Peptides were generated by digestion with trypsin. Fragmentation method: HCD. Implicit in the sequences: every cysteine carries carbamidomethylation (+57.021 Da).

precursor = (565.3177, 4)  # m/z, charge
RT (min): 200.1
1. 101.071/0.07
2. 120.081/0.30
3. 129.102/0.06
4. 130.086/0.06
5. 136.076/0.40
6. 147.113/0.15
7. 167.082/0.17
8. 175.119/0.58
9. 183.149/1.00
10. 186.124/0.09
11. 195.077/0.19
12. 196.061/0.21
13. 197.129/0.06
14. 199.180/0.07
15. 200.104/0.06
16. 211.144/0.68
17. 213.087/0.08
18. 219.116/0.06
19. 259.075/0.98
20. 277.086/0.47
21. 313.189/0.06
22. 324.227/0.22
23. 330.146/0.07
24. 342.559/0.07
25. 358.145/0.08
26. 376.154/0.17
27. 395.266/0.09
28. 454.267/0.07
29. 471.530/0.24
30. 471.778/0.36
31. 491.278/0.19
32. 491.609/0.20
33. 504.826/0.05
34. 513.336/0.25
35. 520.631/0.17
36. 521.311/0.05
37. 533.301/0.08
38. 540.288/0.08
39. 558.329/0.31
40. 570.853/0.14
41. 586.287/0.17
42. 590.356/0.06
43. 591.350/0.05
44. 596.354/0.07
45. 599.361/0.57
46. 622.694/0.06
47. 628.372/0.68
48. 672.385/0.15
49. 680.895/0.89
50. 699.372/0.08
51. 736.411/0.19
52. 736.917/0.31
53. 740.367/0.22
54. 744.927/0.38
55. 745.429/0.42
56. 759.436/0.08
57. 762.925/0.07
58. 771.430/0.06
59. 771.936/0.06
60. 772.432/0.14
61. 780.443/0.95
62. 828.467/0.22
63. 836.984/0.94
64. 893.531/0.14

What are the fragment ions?
101.071 [imm(Q)] | 136.076 [imm(Y)] | 175.119 [y1] | 183.149 [internal PI-CO] | 197.129 [internal VP] | 200.104 [internal AQ] | 211.144 [internal PI] | 213.087 [b2-CH4SO] | 259.075 [b2-H2O] | 277.086 [b2] | 313.189 [internal IAQ] | 324.227 [internal PII] | 342.559 [y8+++] | 358.145 [b3-H2O] | 376.154 [b3] | 395.266 [internal PIIA] | 454.267 [y11+++] | 471.530 [y16++++] | 471.778 [y16++++ M+1] | 504.826 [y8-NH3++] | 513.336 [y8++] | 520.631 [y13+++] | 558.329 [y14+++] | 570.853 [y9++] | 586.287 [b5] | 590.356 [y10-H2O++] | 599.361 [y10++] | 628.372 [y16+++] | 672.385 [y11-NH3++] | 680.895 [y11++] | 699.372 [b6] | 736.411 [y12-NH3++] | 736.917 [y12-NH3++ M+1] | 744.927 [y12++] | 745.429 [y12++ M+1] | 771.430 [y13-H2O++] | 771.936 [y13-NH3++] | 780.443 [y13++] | 828.467 [y14-NH3++] | 836.984 [y14++] | 893.531 [y15++]

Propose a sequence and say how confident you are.
#1 EM[+15.9949]VPIIAQYGDVLVRNLRR - 99%